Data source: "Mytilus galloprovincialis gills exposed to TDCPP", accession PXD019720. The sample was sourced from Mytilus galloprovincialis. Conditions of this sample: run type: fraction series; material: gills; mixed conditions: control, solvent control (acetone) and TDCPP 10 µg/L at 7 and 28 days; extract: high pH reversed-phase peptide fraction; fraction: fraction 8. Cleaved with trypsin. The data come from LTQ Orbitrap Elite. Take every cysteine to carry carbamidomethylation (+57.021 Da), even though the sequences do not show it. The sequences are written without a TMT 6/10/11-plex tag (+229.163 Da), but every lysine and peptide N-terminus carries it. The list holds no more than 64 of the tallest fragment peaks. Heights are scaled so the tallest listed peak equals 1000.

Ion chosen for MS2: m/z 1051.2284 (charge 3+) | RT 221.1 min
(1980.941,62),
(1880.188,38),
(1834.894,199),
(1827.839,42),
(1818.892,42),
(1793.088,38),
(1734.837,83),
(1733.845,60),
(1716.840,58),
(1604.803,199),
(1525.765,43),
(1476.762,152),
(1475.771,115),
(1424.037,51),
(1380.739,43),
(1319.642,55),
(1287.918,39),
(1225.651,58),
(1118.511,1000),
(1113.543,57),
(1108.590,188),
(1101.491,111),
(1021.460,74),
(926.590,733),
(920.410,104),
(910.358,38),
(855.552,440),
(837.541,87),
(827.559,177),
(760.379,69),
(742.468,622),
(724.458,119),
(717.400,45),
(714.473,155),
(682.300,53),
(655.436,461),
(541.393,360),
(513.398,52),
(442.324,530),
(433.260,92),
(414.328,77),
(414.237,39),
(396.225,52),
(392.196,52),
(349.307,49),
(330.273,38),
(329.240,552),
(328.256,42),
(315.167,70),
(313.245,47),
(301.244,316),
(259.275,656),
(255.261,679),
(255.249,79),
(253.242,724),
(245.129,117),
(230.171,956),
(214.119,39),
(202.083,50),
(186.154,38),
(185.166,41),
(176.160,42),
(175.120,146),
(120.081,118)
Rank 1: VLVNSLAPFFTEEKPTCGFFFSR
Probability correct: 0.99
Explained intensity: 72%
Bond coverage: 16 of 22
Source protein: Uncharacterized protein (MGAL_10B044163, A0A8B6CM42)
Residues: 95-117
Neutral mass: 3150.663 Da
Residues the ladder does not order: P8-F10, G18-S22
What each peak is:
Imm-F 120.081
y_1 175.120
internal-NS 202.083
internal-VN 214.119
intact tag 230.171
internal-PF 245.129
a_1 301.244
internal-NSL 315.167
b_1 329.240
y_3-NH3 392.196
internal-LVNS 414.237
a_2 414.328
b_2 442.324
a_3 513.398
b_3 541.393
b_4 655.436
a_5 714.473
internal-TEEK 717.400
b_5-H2O 724.458
b_5 742.468
y_6 760.379
a_6 827.559
b_6-H2O 837.541
b_6 855.552
y_7 920.410
b_7 926.590
y_8 1021.460
y_9-NH3 1101.491
y_16^2 1113.543
y_9 1118.511
y_10 1475.771
y_10 M+1 1476.762
y_11 1604.803
y_12-NH3 1716.840
y_12 1733.845
y_12 M+1 1734.837
y_13 1834.894